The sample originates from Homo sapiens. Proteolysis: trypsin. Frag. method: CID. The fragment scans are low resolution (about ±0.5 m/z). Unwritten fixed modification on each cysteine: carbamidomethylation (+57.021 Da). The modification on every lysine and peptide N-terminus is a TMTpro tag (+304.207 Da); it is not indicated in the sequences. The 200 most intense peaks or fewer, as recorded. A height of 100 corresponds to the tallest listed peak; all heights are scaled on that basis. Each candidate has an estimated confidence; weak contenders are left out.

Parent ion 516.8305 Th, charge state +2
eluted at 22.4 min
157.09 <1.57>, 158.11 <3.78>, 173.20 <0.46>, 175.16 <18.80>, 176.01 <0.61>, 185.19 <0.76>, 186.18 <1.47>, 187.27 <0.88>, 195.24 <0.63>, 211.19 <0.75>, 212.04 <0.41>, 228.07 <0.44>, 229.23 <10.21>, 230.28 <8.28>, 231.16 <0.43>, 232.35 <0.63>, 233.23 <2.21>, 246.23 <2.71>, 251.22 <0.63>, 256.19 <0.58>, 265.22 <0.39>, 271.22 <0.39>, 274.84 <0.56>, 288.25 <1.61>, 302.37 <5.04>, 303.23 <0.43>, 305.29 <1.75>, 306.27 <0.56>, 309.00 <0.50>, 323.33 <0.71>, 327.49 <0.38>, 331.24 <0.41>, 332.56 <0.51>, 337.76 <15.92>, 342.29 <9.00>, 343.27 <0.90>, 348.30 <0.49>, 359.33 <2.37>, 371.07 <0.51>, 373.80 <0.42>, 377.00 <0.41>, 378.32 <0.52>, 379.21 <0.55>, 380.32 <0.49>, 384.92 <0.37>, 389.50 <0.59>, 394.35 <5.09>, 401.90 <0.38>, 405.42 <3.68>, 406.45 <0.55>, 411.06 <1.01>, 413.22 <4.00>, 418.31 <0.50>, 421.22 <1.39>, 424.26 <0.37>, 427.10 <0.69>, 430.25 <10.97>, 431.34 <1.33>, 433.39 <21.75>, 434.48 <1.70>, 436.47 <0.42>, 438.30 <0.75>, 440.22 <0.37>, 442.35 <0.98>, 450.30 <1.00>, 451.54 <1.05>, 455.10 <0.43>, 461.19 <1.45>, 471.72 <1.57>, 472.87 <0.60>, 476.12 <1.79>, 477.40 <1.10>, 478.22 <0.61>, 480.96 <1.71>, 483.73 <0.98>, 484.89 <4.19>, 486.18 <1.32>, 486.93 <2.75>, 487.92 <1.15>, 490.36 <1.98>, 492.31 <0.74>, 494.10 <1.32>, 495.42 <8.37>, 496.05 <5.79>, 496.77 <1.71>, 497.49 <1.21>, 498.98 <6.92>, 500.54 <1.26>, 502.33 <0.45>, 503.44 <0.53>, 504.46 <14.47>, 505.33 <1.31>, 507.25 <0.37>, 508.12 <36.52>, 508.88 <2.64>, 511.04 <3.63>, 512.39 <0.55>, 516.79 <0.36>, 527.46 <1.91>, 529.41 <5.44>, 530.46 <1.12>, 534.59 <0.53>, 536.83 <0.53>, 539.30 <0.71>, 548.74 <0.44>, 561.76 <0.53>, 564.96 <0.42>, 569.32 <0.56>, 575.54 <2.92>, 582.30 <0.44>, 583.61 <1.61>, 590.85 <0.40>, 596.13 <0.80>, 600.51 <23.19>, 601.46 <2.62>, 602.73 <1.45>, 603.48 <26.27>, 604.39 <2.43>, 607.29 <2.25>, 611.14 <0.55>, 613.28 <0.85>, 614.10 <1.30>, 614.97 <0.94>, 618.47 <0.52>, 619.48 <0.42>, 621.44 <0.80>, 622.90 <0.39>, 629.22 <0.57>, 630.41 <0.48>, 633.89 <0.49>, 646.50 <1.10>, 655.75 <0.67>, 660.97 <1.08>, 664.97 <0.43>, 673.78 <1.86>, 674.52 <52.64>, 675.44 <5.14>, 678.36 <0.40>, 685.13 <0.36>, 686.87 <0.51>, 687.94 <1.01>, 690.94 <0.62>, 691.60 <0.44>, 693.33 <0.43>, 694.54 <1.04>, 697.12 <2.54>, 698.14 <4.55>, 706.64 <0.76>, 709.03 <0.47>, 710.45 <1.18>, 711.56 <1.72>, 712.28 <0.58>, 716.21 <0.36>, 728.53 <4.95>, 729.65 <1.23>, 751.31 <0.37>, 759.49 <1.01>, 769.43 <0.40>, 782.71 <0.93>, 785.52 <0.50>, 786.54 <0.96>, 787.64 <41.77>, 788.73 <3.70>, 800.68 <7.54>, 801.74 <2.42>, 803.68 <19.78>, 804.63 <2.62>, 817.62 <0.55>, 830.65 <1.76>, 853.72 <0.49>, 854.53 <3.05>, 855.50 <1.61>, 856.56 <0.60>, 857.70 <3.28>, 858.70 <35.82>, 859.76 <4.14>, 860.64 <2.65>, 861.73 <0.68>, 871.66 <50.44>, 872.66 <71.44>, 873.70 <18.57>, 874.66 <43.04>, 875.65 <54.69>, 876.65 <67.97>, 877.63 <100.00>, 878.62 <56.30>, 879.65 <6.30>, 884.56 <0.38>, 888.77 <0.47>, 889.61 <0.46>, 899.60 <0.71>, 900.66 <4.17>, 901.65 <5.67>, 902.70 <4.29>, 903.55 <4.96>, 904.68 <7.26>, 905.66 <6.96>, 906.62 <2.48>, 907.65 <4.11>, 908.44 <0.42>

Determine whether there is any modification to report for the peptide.
No, none to report.

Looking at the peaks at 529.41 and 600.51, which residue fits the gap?
The step is 71.10; alanine (A) has residue mass 71.04 and matches it.

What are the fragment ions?
175.16	y1
246.23	y2
359.33	y3
430.25	y4
529.41	y5
600.51	y6
433.39	b1
504.46	b2
603.48	b3
674.52	b4
787.64	b5
858.70	b6
158.11	y1-NH3
229.23	y2-NH3
342.29	y3-NH3
405.42	a1
575.54	a3
508.12	prec-H2O 2+
431.34	y4 isotope
434.48	b1 isotope
505.33	b2 isotope
530.46	y5 isotope
601.46	y6 isotope
604.39	b3 isotope
675.44	b4 isotope
788.73	b5 isotope
859.76	b6 isotope

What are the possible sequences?
QAVALAR (99%)

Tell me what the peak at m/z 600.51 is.
What appears at m/z 600.51 is y6, namely the last 6 residues (AVALAR), charge 1+.